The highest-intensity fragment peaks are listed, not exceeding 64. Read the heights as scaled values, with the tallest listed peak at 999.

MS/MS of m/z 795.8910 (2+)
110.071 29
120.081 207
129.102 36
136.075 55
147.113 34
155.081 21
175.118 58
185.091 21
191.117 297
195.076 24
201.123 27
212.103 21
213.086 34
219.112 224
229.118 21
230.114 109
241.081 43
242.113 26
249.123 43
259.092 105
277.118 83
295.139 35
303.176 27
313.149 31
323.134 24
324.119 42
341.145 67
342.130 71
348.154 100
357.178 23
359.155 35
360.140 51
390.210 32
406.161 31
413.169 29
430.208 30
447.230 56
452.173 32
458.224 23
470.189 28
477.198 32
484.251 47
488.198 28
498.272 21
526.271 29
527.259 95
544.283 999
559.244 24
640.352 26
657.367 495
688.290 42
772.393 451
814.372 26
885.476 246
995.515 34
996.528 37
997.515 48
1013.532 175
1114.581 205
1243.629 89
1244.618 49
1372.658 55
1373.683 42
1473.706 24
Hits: {"AFEETQIDIPGSAGR": "very high"}
Formula: C68H107N19O25 | Precursor mass error: -0.7 ppm | Intensity explained: 87% | Bonds covered: 12 of 14 | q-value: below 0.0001 | From protein: Plectin (PLEC, A0A8I3N0L9) | Organism: Canis lupus | Measured neutral mass: 1589.767 Da
Annotated peaks: 175.12 -> y(1), 303.18 -> y(3), 390.21 -> y(4), 447.23 -> y(5), 544.28 -> y(6), 657.37 -> y(7), 772.39 -> y(8), 885.48 -> y(9), 1013.53 -> y(10), 1114.58 -> y(11), 1243.63 -> y(12), 1372.66 -> y(13), 219.11 -> b(2), 348.15 -> b(3), 477.20 -> b(4), 430.21 -> y(5)-NH3, 526.27 -> y(6)-H2O, 527.26 -> y(6)-NH3, 995.52 -> y(10)-H2O, 498.27 -> y(10)-H2O++, 688.29 -> b(6)-H2O, 191.12 -> a(2), 155.08 -> int PG, 201.12 -> int ID-CO, 212.10 -> int TQ-H2O, 229.12 -> int ID, 230.11 -> int TQ, 241.08 -> int EE-H2O, 242.11 -> int PGS, 249.12 -> int FE-CO, 259.09 -> int EE, 277.12 -> int FE, 313.15 -> int PGSA, 341.15 -> int ETQ-H2O, 342.13 -> int EET-H2O, 357.18 -> int QID, 359.16 -> int ETQ, 360.14 -> int EET, 406.16 -> int FEE, 458.22 -> int TQID, 488.20 -> int EETQ, 120.08 -> Imm-F

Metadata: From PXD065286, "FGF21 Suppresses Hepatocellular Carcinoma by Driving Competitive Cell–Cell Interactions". The biological source of the sample is Canis lupus familiaris. The study asks how oncogenic hepatocytes trigger cell competition through FGF21, and whether S-nitrosylation of ASK1 drives this. This proteomics run maps S-nitrosylated cysteines on FLAG-tagged canine ASK1 from MDCK cells after tetracycline-induced Scrib knockdown. The proteins underwent trypsin digestion. For these measurements the instrument was Q Exactive.